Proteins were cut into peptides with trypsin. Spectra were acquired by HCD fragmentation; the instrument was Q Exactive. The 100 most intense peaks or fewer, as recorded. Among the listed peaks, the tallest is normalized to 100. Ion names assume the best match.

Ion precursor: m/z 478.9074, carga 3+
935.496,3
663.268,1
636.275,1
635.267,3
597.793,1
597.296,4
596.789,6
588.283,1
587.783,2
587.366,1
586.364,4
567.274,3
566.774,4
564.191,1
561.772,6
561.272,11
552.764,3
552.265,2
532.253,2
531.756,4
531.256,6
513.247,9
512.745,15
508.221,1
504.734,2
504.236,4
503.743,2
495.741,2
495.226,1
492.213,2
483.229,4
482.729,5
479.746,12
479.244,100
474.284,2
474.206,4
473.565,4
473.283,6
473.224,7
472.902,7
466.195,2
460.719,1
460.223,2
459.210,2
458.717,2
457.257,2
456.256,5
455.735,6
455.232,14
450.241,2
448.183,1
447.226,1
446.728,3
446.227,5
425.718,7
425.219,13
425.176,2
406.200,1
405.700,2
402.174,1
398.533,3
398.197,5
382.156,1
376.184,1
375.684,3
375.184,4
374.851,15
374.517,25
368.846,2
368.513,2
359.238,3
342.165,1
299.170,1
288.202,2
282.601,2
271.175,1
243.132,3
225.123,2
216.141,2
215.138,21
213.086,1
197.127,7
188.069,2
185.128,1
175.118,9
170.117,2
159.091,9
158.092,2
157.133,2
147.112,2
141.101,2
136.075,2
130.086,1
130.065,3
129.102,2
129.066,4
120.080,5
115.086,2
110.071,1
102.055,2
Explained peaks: 102.055 [a(1)+], 157.133 [internal-IA-CO], 158.092 [y(1)-NH3+], 159.091 [Imm-W], 175.118 [y(1)+], 185.128 [internal-IA], 215.138 [a(2)+], 216.141 [a(2)+ M+1], 225.123 [b(2)-H2O+], 243.132 [b(2)+], 271.175 [y(2)-NH3+], 288.202 [y(2)+], 299.170 [internal-INA], 359.238 [y(3)+], 374.517 [y(9)+++], 374.851 [y(9)+++ M+1], 375.184 [y(9)+++ M+2], 398.197 [y(10)+++], 398.533 [y(10)+++ M+1], 456.256 [y(4)-NH3+], 457.257 [y(4)-NH3+ M+1], 472.902 [precursor-H2O+++], 473.224 [precursor-NH3+++], 473.283 [y(4)+], 474.284 [y(4)+ M+1], 503.743 [y(8)-H2O++], 504.236 [y(8)-NH3++], 504.734 [y(8)-NH3++ M+1], 512.745 [y(8)++], 513.247 [y(8)++ M+1], 552.265 [y(9)-H2O++], 552.764 [y(9)-NH3++], 561.272 [y(9)++], 561.772 [y(9)++ M+1], 564.191 [b(5)+], 586.364 [y(5)+], 587.366 [y(5)+ M+1], 587.783 [y(10)-H2O++], 588.283 [y(10)-H2O++ M+1], 596.789 [y(10)++], 635.267 [a(6)+], 636.275 [a(6)+ M+1], 663.268 [b(6)+]
Sequences that fit: {"EIAPDVWINAIR with a calcium ion in place of two protons (+37.947 Da) (unlocalised)": 0.90}